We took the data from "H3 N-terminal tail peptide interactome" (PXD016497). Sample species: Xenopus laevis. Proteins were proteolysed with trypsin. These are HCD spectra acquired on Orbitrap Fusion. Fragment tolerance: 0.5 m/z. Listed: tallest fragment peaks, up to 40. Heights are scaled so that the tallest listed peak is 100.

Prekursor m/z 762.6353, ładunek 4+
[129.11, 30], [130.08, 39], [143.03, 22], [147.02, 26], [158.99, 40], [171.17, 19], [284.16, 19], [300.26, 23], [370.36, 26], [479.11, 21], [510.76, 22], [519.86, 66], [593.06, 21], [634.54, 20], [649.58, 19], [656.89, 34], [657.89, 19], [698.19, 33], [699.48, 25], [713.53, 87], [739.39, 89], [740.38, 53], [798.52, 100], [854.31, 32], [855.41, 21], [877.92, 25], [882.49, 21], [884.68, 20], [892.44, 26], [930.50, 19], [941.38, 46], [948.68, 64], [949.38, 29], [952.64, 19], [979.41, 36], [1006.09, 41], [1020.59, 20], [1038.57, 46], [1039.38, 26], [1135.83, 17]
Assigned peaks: 147.02 [y1] | 479.11 [y4] | 739.39 [y6] | 370.36 [y6^2] | 854.31 [y7] | 941.38 [y8] | 1038.57 [y9] | 519.86 [y9^2] | 949.38 [y16^2] | 171.17 [b2] | 284.16 [b3] | 649.58 [b11^2] | 713.53 [b12^2] | 798.52 [b14^2] | 948.68 [b16^2] | 129.11 [y1-18] | 143.03 [a2] | 510.76 [b9^2 or y9-18^2] | 882.49 [b8 or b15-18^2] | 158.99 [imm. W] | 740.38 [y6 M+1] | 855.41 [y7 M+1] | 1039.38 [y9 M+1]
Best match: IGLAEELRHMFQVAWNNPSDPYKGFK, almost certain, 99%
PTMs: none
Molecular formula: C140H207N37O38S
Theoretical neutral mass: 3046.5123 Da
Precursor mass error: -0.1 ppm
Share of listed intensity explained: 68%
Backbone bonds with an ion: 13 of 25
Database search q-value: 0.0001
Protein match: acetyl-CoA carboxylase (LOC108715603, A0A1L8HZX3)
Protein's organism: Xenopus laevis
Precursor neutral mass: 3046.512 Da
Residues the ladder does not order: I1-G2, A4-M10, V13-A14, W15-N16, P21-Y22, K23-F25